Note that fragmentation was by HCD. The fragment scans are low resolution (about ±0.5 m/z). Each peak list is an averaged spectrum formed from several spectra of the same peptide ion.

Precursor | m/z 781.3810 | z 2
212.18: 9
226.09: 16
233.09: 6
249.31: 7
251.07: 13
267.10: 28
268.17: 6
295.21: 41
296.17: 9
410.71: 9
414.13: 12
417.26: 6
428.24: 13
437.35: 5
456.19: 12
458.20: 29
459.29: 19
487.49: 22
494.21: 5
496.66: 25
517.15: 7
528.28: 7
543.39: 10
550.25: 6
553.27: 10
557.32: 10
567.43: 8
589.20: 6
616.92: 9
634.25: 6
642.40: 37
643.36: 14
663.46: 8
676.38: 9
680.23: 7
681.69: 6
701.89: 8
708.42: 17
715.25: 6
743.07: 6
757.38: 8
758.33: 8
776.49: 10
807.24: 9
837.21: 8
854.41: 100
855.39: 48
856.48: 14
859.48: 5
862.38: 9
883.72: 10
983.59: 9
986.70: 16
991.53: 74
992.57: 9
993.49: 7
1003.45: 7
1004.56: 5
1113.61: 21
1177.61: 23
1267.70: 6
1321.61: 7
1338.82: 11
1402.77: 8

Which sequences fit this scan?
FFYIHPDNPQQR
Confidence in the match: high, 99%
Other candidates: none found

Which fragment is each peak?
528.28 (y4), 642.40 (y5), 757.38 (y6), 854.41 (y7), 991.53 (y8), 1267.70 (y10), 295.21 (b2), 458.20 (b3), 708.42 (b5), 487.49 (y8-H2O++), 553.27 (b4-H2O), 1113.61 (b9-H2O), 267.10 (a2), 543.39 (a4), 643.36 (y5 13C), 855.39 (y7 13C), 992.57 (y8 13C)